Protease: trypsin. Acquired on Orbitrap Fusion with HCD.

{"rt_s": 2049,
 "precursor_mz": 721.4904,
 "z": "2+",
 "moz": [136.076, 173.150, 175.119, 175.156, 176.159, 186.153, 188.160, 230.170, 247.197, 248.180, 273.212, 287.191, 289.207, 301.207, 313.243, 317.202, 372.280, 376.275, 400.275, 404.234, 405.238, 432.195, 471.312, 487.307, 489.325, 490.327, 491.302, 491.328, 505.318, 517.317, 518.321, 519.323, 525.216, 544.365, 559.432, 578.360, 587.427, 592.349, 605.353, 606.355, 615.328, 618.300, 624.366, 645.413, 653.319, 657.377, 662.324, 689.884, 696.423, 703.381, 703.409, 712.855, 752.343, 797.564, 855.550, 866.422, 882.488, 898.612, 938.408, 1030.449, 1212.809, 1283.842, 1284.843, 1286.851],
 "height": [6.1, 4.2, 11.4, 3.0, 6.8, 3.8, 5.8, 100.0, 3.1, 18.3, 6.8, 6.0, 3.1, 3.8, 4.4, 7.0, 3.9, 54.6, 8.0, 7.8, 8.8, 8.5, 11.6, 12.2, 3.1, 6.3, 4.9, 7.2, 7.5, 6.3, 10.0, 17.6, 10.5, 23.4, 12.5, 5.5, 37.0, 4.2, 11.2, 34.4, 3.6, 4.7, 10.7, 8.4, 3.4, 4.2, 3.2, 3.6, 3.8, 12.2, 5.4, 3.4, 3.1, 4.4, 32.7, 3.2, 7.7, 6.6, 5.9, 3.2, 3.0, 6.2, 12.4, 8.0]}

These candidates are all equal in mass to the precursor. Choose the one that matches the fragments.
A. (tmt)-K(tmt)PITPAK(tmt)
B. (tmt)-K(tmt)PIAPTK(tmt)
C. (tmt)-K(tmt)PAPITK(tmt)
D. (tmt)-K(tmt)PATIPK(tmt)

Candidate A, (tmt)-K(tmt)PITPAK(tmt). Matched fragment ions of the b and y series: 7 for A, 5 for B, 3 for C and 3 for D.

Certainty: highly likely
Fragment ions: {"230.170": "tag ion", "376.275": "y1", "489.325": "b5-H2O(2+)", "544.365": "y3", "559.432": "a1", "587.427": "b1", "645.413": "y4", "797.564": "b3", "855.550": "y6", "898.612": "b4"}